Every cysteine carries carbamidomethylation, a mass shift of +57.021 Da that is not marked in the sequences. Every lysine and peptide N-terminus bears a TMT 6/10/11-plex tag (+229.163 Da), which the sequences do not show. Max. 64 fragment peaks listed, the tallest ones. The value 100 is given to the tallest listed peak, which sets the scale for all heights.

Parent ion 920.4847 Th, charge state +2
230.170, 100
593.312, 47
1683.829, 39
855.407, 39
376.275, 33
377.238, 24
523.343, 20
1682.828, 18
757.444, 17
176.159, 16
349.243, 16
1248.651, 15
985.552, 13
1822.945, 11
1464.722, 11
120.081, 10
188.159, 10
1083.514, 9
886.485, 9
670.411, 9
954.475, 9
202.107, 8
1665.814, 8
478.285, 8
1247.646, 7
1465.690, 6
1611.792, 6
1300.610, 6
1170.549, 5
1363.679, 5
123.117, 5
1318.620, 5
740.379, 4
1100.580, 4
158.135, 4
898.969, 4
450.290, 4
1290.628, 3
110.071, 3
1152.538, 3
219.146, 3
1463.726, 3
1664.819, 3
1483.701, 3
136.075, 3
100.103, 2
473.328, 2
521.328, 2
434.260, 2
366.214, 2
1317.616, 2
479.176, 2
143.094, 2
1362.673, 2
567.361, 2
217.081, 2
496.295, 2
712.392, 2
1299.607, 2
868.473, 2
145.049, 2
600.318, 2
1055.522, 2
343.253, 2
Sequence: FTDFDVESFFK (secure)
PTMs: only the fixed ones; Theoretical neutral mass: 1838.9496 Da; Mass error: +2.8 ppm; Bonds covered: 10 of 10; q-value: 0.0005
Peaks accounted for: 376.275 [y(1)] | 523.343 [y(2)] | 670.411 [y(3)] | 757.444 [y(4)] | 886.485 [y(5)] | 985.552 [y(6)] | 1100.580 [y(7)] | 1247.646 [y(8)] | 1362.673 [y(9)] | 1463.726 [y(10)] | 377.238 [b(1)] | 478.285 [b(2)] | 593.312 [b(3)] | 740.379 [b(4)] | 855.407 [b(5)] | 954.475 [b(6)] | 1083.514 [b(7)] | 1170.549 [b(8)] | 1317.616 [b(9)] | 868.473 [y(5)-H2O] | 1152.538 [b(8)-H2O] | 1299.607 [b(9)-H2O] | 349.243 [a(1)] | 450.290 [a(2)] | 1055.522 [a(7)] | 217.081 [int(TD)] | 479.176 [int(TDFD)] | 120.081 [imm F] | 230.170 [intact tag]

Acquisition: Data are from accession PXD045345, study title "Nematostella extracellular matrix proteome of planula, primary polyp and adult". The biological source of the sample is Nematostella vectensis. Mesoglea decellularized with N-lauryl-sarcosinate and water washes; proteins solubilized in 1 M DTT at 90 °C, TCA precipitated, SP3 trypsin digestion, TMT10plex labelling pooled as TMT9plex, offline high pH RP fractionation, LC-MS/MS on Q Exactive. Sample conditions: material: decellularized mesoglea (extracellular matrix). Protease for the digest: trypsin. Instrument = Q Exactive.